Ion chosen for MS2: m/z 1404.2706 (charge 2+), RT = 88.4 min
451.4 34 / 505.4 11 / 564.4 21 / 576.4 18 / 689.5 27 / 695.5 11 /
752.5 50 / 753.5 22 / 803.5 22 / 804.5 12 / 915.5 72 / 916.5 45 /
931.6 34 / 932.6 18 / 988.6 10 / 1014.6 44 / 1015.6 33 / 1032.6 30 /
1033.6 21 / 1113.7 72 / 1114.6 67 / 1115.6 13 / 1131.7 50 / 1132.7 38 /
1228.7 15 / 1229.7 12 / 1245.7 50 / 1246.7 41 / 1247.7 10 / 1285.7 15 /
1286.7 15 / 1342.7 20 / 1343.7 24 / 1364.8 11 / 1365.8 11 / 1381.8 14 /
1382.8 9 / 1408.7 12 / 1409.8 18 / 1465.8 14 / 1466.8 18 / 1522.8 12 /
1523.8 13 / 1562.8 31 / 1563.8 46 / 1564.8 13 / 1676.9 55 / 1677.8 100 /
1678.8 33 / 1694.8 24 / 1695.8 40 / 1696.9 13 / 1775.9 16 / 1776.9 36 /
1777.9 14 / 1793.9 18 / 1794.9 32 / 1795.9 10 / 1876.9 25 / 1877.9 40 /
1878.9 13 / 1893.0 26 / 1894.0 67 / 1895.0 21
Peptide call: (+304.21)-VTALNQTVNYGGGDVVYGMIK(+304.21) (99%)
Mass error: +2.9 ppm
Share of listed intensity explained: 72%
Backbone bonds with an ion: 18 of 20
Taxon: Streptomyces formicae
Residues whose order the peaks leave open: V1-T2, G13-D14
Annotated peaks: {"1677.8": "b14-NH3", "915.5": "y5", "1113.7": "y7", "1676.9": "y13", "752.5": "y4", "1245.7": "b9", "1131.7": "b8", "916.5": "y5 M+1", "1014.6": "y6", "1246.7": "b9 M+1", "1132.7": "b8 M+1", "1776.9": "b15-NH3", "451.4": "y1", "931.6": "b6", "1015.6": "y6 M+1", "1678.8": "b14-NH3 M+1", "1562.8": "y12", "1032.6": "b7", "689.5": "b4", "1893.0": "b16", "1876.9": "y15", "1694.8": "b14", "803.5": "b5", "753.5": "y4 M+1", "1033.6": "b7 M+1", "564.4": "y2", "1342.7": "y10", "932.6": "b6 M+1", "576.4": "b3", "1793.9": "b15", "1775.9": "y14", "1285.7": "y9", "1286.7": "y9 M+1", "1228.7": "y8 or b9-NH3", "1381.8": "y11-H2O", "1465.8": "b11", "1777.9": "b15-NH3 M+1", "1523.8": "b12 M+1", "804.5": "b5 M+1", "1522.8": "b12", "1408.7": "b10", "695.5": "y3", "505.4": "b2"}

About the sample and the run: The sample is from Streptomyces formicae. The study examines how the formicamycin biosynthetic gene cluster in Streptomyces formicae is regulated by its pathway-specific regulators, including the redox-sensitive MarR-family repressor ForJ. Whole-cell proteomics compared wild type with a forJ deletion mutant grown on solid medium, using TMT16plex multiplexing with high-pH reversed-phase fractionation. The sample: material: whole-cell biomass; medium: SFM agar; time: 5 days growth. The digest was prepared with trypsin. Run on Orbitrap Eclipse, fragmented with CID. Fragment tolerance: 0.5 m/z.